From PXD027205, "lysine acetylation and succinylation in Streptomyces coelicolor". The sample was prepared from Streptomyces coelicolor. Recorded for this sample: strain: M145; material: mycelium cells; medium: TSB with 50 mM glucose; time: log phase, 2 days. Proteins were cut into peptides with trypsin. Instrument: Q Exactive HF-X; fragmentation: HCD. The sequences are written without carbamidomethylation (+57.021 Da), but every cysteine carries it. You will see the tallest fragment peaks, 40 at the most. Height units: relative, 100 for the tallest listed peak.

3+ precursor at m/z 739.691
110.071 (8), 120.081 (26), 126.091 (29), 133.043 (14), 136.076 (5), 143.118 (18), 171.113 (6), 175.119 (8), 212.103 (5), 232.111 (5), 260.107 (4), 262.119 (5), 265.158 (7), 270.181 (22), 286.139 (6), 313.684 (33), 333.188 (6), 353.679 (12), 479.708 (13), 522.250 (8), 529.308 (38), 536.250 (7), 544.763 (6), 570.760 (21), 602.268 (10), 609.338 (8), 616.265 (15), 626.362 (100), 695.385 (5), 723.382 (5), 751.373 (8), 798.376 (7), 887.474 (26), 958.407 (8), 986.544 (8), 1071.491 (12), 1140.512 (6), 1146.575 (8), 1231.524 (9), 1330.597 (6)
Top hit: VK[+42.0106]EDFHCICVFNPPVTGR
Estimated probability: 98%
Intensity explained: 83%
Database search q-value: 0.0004
From protein: L-ectoine synthase (ectC, Q93RW0)
Position in protein: 99-116
Interpreted peaks: 110.071 immonium H; 120.081 immonium F; 126.091 immonium K(ac)-NH3; 133.043 immonium C(cam); 143.118 immonium K(ac); 175.119 y1; 212.103 internal NP; 232.111 internal CV-CO; 260.107 internal CV; 262.119 internal FN; 265.158 y5 2+; 270.181 b2; 313.684 y6 2+; 333.188 y3; 479.708 b7 2+; 529.308 y5; 536.250 b8 2+; 609.338 y6-NH3; 616.265 b9 2+; 626.362 y6; 723.382 y7-NH3; 798.376 b6; 887.474 y8; 958.407 b7; 986.544 y9; 1071.491 b8; 1146.575 y10; 1231.524 b9; 1330.597 b10